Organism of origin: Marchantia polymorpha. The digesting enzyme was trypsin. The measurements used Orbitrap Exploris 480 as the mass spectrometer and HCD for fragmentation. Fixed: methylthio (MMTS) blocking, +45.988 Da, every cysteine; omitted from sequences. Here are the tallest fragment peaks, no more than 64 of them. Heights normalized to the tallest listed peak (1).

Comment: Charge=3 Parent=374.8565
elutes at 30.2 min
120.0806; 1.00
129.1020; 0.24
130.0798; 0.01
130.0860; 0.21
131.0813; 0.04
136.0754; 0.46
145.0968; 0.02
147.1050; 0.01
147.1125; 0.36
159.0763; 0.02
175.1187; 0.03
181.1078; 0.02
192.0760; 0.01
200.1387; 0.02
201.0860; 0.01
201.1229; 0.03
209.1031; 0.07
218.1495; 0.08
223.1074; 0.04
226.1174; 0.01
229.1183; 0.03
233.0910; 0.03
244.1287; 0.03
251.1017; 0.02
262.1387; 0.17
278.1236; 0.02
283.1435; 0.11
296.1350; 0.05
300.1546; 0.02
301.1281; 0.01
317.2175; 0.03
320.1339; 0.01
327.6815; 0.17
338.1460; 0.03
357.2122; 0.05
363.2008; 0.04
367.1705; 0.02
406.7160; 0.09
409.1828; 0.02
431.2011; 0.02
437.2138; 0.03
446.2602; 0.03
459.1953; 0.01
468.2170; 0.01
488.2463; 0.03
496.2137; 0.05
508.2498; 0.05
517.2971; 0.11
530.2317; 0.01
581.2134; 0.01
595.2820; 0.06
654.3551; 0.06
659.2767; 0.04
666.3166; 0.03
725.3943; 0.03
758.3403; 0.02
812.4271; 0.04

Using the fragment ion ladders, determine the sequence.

The uncharged mass of the precursor at m/z 374.8565 (3+) is 1121.548 Da.

Reading from the C-terminal end, the y series starts at water plus a proton (19.018):
y1 147.1125: +128.0947 = K
y2 218.1495: +71.0370 = A
y3 317.2175: +99.0680 = V
y4 446.2602: +129.0427 = E
y5 517.2971: +71.0369 = A
y6 654.3551: +137.0580 = H
y7 725.3943: +71.0392 = A
y8 812.4271: +87.0328 = S
Step from the last y ion to MH+: 310.13 = tentatively F + Y, order unknown

These steps get as far as <310.13>SAHAEVAK, leaving the gaps open.

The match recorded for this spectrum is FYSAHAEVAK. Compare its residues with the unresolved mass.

Gap 310.13 -> FY (310.132)
The whole peptide comes to 1121.551 Da, against 1121.548 measured.

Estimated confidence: secure
Ion assignments: 147.1125 [y1] | 218.1495 [y2] | 317.2175 [y3] | 446.2602 [y4] | 517.2971 [y5] | 654.3551 [y6] | 327.6815 [y6++] | 725.3943 [y7] | 363.2008 [y7++] | 812.4271 [y8] | 406.7160 [y8++] | 488.2463 [y9++] | 129.1020 [y1-H2O] | 130.0860 [y1-NH3] | 200.1387 [y2-H2O] | 201.1229 [y2-NH3] | 283.1435 [a2] | 131.0813 [internal SA-CO] | 159.0763 [internal SA] | 181.1078 [internal AH-CO] | 201.0860 [internal AE] | 209.1031 [internal AH] | 223.1074 [internal YS-CO] | 229.1183 [internal EV] | 233.0910 [internal YS-H2O] | 251.1017 [internal YS] | 278.1236 [internal SAH-H2O] | 296.1350 [internal SAH] | 300.1546 [internal AEV] | 320.1339 [internal HAE-H2O] | 338.1460 [internal HAE] | 367.1705 [internal SAHA] | 409.1828 [internal AHAE] | 437.2138 [internal HAEV] | 459.1953 [internal YSAH] | 120.0806 [F immonium] | 136.0754 [Y immonium]